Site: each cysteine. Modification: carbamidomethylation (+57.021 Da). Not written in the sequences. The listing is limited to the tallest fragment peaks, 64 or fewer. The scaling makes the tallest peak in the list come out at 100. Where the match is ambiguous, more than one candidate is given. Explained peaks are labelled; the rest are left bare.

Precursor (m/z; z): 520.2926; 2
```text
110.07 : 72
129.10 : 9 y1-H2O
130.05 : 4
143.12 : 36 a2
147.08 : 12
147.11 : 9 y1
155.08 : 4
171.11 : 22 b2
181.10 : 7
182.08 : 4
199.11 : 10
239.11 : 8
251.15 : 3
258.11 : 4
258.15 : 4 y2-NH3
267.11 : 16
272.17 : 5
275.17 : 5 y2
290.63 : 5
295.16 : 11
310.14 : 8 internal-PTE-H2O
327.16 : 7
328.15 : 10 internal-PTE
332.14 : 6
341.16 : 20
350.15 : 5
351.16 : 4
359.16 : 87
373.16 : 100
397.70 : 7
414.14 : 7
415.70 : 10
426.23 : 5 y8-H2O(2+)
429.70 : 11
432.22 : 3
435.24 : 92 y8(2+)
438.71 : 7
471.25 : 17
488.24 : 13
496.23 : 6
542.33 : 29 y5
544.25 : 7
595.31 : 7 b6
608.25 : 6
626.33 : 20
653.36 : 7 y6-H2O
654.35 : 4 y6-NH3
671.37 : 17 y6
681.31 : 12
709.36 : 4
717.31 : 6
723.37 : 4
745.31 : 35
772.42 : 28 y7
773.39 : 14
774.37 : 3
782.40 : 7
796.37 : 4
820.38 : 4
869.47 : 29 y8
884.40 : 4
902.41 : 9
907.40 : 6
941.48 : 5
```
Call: AVPTEPAVQK
ID confidence: 99%
Competing matches: -
PTMs: none; Calculated mass: 1038.5710 Da; Mass error: -0.3 ppm; Intensity explained: 34%; Protein: Adenosine 3'-phospho 5'-phosphosulfate transporter 1 (Slc35b2, F7FLA1); Protein positions: 422-431; Protein's organism: Rattus norvegicus; Precursor neutral mass: 1038.571 Da; Stretches of unproven order: A1-V2, A7-V8

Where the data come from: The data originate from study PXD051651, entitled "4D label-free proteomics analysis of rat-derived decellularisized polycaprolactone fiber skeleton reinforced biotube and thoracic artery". Organism(s): Rattus norvegicus. The sample: material: decellularized polycaprolactone fiber reinforced biotube. Proteins were digested with trypsin. Instrument = Orbitrap Fusion; fragmentation = HCD.